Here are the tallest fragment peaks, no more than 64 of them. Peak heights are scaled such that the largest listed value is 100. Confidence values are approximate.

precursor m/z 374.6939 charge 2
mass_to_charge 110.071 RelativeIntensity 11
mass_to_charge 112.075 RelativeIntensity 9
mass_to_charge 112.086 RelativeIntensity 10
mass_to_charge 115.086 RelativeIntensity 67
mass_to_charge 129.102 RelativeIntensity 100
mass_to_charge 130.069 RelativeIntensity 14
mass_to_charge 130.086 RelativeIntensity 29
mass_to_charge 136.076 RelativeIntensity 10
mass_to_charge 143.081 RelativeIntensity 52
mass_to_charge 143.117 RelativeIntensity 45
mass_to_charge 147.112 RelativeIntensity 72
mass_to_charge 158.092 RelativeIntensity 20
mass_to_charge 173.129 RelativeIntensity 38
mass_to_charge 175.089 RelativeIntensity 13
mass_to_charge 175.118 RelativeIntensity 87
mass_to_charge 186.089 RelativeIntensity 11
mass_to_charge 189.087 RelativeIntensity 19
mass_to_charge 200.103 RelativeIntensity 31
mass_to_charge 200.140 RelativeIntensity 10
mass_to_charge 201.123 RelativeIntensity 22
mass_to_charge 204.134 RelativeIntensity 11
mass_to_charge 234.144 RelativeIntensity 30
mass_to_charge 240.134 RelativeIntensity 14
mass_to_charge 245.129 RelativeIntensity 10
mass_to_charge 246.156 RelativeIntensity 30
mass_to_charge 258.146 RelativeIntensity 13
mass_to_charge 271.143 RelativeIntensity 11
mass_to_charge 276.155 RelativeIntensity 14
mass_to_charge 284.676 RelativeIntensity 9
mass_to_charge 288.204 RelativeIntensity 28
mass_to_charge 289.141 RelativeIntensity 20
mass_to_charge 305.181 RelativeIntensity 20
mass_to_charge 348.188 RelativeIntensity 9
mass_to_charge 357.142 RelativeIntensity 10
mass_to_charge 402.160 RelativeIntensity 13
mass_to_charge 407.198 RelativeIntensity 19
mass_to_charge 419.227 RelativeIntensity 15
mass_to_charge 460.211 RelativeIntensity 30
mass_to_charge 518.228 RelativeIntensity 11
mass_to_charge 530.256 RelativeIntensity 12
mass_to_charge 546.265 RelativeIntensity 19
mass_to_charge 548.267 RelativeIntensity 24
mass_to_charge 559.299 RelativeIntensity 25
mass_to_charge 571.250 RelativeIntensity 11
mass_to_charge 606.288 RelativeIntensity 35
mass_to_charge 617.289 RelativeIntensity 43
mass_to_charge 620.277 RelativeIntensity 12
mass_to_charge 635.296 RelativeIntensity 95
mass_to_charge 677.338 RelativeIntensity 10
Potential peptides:
1. LSENASK [99%]
Calculated monoisotopic mass: 747.3763 Da | Precursor mass error: -4.1 ppm | Share of listed intensity explained: 40% | Backbone bonds with an ion: 6 of 6 | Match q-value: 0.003 | Species: Homo sapiens | Observed mass: 747.373 Da
Assignments:
mass_to_charge 110.071 RelativeIntensity 11 label ?
mass_to_charge 112.075 RelativeIntensity 9 label ?
mass_to_charge 112.086 RelativeIntensity 10 label ?
mass_to_charge 115.086 RelativeIntensity 67 label ?
mass_to_charge 129.102 RelativeIntensity 100 label y1-H2O
mass_to_charge 130.069 RelativeIntensity 14 label ?
mass_to_charge 130.086 RelativeIntensity 29 label y1-NH3
mass_to_charge 136.076 RelativeIntensity 10 label ?
mass_to_charge 143.081 RelativeIntensity 52 label ?
mass_to_charge 143.117 RelativeIntensity 45 label ?
mass_to_charge 147.112 RelativeIntensity 72 label y1
mass_to_charge 158.092 RelativeIntensity 20 label ?
mass_to_charge 173.129 RelativeIntensity 38 label a2
mass_to_charge 175.089 RelativeIntensity 13 label ?
mass_to_charge 175.118 RelativeIntensity 87 label ?
mass_to_charge 186.089 RelativeIntensity 11 label ?
mass_to_charge 189.087 RelativeIntensity 19 label ?
mass_to_charge 200.103 RelativeIntensity 31 label ?
mass_to_charge 200.140 RelativeIntensity 10 label ?
mass_to_charge 201.123 RelativeIntensity 22 label b2
mass_to_charge 204.134 RelativeIntensity 11 label ?
mass_to_charge 234.144 RelativeIntensity 30 label y2
mass_to_charge 240.134 RelativeIntensity 14 label ?
mass_to_charge 245.129 RelativeIntensity 10 label ?
mass_to_charge 246.156 RelativeIntensity 30 label ?
mass_to_charge 258.146 RelativeIntensity 13 label ?
mass_to_charge 271.143 RelativeIntensity 11 label ?
mass_to_charge 276.155 RelativeIntensity 14 label ?
mass_to_charge 284.676 RelativeIntensity 9 label ?
mass_to_charge 288.204 RelativeIntensity 28 label ?
mass_to_charge 289.141 RelativeIntensity 20 label ?
mass_to_charge 305.181 RelativeIntensity 20 label y3
mass_to_charge 348.188 RelativeIntensity 9 label ?
mass_to_charge 357.142 RelativeIntensity 10 label ?
mass_to_charge 402.160 RelativeIntensity 13 label internal SENA
mass_to_charge 407.198 RelativeIntensity 19 label ?
mass_to_charge 419.227 RelativeIntensity 15 label y4
mass_to_charge 460.211 RelativeIntensity 30 label ?
mass_to_charge 518.228 RelativeIntensity 11 label ?
mass_to_charge 530.256 RelativeIntensity 12 label y5-H2O
mass_to_charge 546.265 RelativeIntensity 19 label ?
mass_to_charge 548.267 RelativeIntensity 24 label y5
mass_to_charge 559.299 RelativeIntensity 25 label ?
mass_to_charge 571.250 RelativeIntensity 11 label ?
mass_to_charge 606.288 RelativeIntensity 35 label ?
mass_to_charge 617.289 RelativeIntensity 43 label y6-H2O
mass_to_charge 620.277 RelativeIntensity 12 label ?
mass_to_charge 635.296 RelativeIntensity 95 label y6
mass_to_charge 677.338 RelativeIntensity 10 label ?

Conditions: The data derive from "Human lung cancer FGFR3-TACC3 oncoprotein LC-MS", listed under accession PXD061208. Organism(s): Homo sapiens. The sample: strain: A549; material: cell lysate immunoprecipitate; genotype: FGFR3 overexpression; extract: anti-FLAG immunoprecipitation. The peptides come from proteins digested with trypsin. Run on Orbitrap Exploris 480, fragmented with HCD.